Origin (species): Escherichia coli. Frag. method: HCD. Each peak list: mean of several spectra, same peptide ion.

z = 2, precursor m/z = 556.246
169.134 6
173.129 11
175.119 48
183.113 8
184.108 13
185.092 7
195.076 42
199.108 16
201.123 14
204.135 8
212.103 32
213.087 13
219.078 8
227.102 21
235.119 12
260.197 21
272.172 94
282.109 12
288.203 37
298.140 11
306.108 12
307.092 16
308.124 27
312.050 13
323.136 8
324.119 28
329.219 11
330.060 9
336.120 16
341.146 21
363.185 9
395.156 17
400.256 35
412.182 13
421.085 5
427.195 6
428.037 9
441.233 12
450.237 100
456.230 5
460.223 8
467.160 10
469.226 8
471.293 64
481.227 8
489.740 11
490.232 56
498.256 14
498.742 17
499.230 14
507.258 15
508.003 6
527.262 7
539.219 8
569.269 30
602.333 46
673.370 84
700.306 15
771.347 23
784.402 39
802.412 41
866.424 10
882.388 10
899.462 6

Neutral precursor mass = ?
1110.477 Da, i.e. (m/z − 1.00728) × 2.

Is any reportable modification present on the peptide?
Yes, the peptide bears phosphorylation on S8.

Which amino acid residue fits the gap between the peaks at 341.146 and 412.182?
Between the peaks lies a gap of 71.036, matching alanine (A), for which the residue mass is 71.037.

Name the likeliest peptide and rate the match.
NPEAMAAS[Phospho]LK (very strong)

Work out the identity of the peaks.
450.237,y9-H3PO4++
673.370,y7-H3PO4
471.293,y5-H3PO4
602.333,y6-H3PO4
195.076,b2-NH3
802.412,y8-H3PO4
400.256,y4-H3PO4
212.103,b2
569.269,y5
324.119,b3-NH3
771.347,y7
227.102,internal PE
341.146,b3
260.197,y2
395.156,b4-NH3
199.108,internal PE-CO
507.258,precursor-H3PO4++
700.306,y6
412.182,b4
184.108,a2
298.140,internal PEA
329.219,y3-H3PO4
323.136,b3-H2O
899.462,y9-H3PO4
427.195,y3

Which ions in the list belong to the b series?
b2, b3 and b4.

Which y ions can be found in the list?
y2, y3, y5, y6 and y7.